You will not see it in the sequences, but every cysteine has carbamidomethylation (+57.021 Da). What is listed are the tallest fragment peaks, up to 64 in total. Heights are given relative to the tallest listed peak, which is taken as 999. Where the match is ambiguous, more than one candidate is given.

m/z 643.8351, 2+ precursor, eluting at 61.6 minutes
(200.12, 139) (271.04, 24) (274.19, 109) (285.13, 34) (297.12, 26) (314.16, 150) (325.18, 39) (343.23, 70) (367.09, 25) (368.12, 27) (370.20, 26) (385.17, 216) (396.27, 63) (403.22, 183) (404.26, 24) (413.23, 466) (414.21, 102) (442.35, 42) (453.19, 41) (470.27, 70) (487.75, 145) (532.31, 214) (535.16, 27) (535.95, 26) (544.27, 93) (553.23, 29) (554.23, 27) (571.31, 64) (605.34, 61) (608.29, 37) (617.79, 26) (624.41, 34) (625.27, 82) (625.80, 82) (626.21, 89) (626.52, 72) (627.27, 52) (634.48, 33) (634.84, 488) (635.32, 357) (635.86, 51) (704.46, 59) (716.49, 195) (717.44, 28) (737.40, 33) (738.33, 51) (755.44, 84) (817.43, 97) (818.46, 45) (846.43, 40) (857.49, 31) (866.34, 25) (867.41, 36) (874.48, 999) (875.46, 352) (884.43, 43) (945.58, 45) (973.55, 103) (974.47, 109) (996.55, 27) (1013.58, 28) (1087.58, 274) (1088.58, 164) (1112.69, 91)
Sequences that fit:
- AQNVGTALEEVR (very strong, 99%)
Modified residues: none
Monoisotopic mass: 1285.6626 Da
Share of listed intensity explained: 79%
Cleavages seen: 10 of 11
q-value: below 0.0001
From protein: Uncharacterized protein (AB1Y20_003908, A0AB34J558)
Residues: 448-459
Precursor neutral mass: 1285.656 Da
Order not fixed by the main ion series: A7-L8
Fragment matches:
mz,ion
200.12,b(2)+
274.19,y(2)+
297.12,b(3)-NH3+
314.16,b(3)+
385.17,a(4)+ or y(3)-H2O+
396.27,b(4)-NH3+
403.22,y(3)+
404.26,y(3)+ 13C
413.23,b(4)+
414.21,b(4)+ 13C
442.35,a(5)+
453.19,b(5)-NH3+
470.27,b(5)+
487.75,y(9)++
532.31,y(4)+
544.27,y(10)++
553.23,b(6)-H2O+
571.31,b(6)+
608.29,y(11)++
624.41,b(7)-H2O+
625.27,b(7)-NH3+
634.84,precursor-H2O++
716.49,y(6)+
717.44,y(6)+ 13C
737.40,b(8)-H2O+
738.33,b(8)-NH3+
755.44,b(8)+
817.43,y(7)+
818.46,y(7)+ 13C
857.49,y(8)-NH3+
867.41,b(9)-NH3+
874.48,y(8)+
875.46,y(8)+ 13C
884.43,b(9)+
973.55,y(9)+
996.55,b(10)-NH3+
1013.58,b(10)+
1087.58,y(10)+
1088.58,y(10)+ 13C
1112.69,b(11)+

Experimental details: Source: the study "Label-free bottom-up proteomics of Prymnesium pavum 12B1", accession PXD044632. The sample was taken from Prymnesium parvum. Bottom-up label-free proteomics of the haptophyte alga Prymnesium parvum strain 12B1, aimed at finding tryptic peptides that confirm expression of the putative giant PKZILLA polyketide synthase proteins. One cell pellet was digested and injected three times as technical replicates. Recorded for this sample: strain: 12B1; material: lyophilized cell pellet; extract: tryptic peptides (urea/SDS lysate). Protein digestion was performed with trypsin. Measured on Orbitrap Fusion (CID). The fragment scans are low resolution (about ±0.5 m/z).